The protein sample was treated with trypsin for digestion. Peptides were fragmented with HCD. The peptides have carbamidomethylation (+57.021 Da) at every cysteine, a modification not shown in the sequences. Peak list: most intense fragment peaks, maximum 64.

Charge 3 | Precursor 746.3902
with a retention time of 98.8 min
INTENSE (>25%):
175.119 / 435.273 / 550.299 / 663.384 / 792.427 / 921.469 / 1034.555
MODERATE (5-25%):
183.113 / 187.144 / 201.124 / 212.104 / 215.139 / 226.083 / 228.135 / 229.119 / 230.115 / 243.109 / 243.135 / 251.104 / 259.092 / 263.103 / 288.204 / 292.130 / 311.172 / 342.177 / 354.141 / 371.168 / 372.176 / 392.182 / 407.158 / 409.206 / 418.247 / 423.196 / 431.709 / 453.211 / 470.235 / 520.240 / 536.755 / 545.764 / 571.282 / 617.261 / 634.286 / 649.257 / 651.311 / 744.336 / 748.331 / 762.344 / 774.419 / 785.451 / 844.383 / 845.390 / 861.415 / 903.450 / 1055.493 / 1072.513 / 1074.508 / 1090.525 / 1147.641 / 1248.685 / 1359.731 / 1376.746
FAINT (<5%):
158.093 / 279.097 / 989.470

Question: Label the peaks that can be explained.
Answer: 158.093 [y1-17], 175.119 [y1], 187.144 [TL-28 internal], 201.124 [a2], 212.104 [QT-18 internal], 215.139 [TL internal], 228.135 [QV internal], 229.119 [b2], 230.115 [QT internal], 243.109 [QN internal], 243.135 [LE internal], 251.104 [DY-28 internal], 259.092 [EE internal], 263.103 [DF internal], 279.097 [DY internal], 288.204 [y2], 292.130 [YQ internal], 342.177 [NQV internal], 371.168 [QNQ internal], 372.176 [LEE internal], 392.182 [b3], 407.158 [DYQ internal], 418.247 [y3-17], 435.273 [y3], 470.235 [QNQV internal], 520.240 [b4], 550.299 [y4], 617.261 [b5-17], 634.286 [b5], 663.384 [y5], 744.336 [b6-18], 762.344 [b6], 774.419 [y6-18], 792.427 [y6], 844.383 [b7-17], 845.390 [b7-17 isotope], 861.415 [b7], 921.469 [y7], 989.470 [b8], 1034.555 [y8], 1072.513 [b9-18], 1090.525 [b9], 1147.641 [y9], 1248.685 [y10], 1359.731 [y11-17], 1376.746 [y11]

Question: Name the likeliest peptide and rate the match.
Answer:
* IDYQNQVQTLLEEIDFLR	99%